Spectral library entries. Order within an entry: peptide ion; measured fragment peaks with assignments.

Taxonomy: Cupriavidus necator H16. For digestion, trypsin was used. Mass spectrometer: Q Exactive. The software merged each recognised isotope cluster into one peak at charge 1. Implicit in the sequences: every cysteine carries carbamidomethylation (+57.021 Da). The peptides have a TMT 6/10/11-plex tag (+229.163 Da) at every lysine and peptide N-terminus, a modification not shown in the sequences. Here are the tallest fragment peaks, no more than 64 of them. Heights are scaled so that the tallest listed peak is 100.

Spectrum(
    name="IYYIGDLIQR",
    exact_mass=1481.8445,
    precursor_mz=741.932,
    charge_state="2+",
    mz_array=np.array([101.07, 102.06, 110.07, 112.09, 115.09, 116.07, 120.08, 133.09, 136.08, 141.10, 143.12, 158.09, 159.09, 167.06, 169.10, 173.15, 175.12, 177.10, 186.15, 226.12, 229.12, 230.17, 240.14, 268.14, 269.13, 286.14, 286.15, 299.06, 303.18, 315.26, 329.24, 334.21, 343.26, 359.03, 371.23, 376.28, 444.30, 447.31, 477.32, 506.32, 512.32, 529.35, 548.36, 558.35, 644.42, 669.38, 695.41, 701.39, 746.37, 782.46, 814.48, 817.44, 845.44, 911.50, 929.51, 954.52, 977.54, 1067.60, 1099.62, 1140.61, 1253.69, 1310.70, 1327.73, 1482.85]),
    intensity_array=np.array([8, 6, 28, 4, 5, 5, 22, 4, 19, 12, 5, 6, 6, 5, 23, 11, 39, 4, 10, 4, 4, 100, 10, 4, 4, 4, 10, 14, 4, 28, 4, 4, 37, 6, 10, 25, 4, 5, 14, 15, 4, 40, 4, 5, 5, 18, 8, 5, 14, 7, 7, 7, 17, 8, 5, 36, 10, 15, 6, 24, 4, 4, 48, 69]),
    assignment=["imm Q", "", "", "imm R-NH3", "", "", "", "", "imm Y", "", "", "y1-NH3", "", "", "", "", "y1", "", "", "", "", "cleaved tag", "", "", "", "internal IGD", "y2-NH3", "", "y2", "a1", "", "", "b1", "", "", "", "", "", "", "b2", "y4-NH3", "y4", "", "", "", "b3", "", "y6", "", "b4", "y7", "", "", "", "", "b6", "y8", "b7", "", "y9", "", "", "", "precursor"]
)
Posterior probability: 99%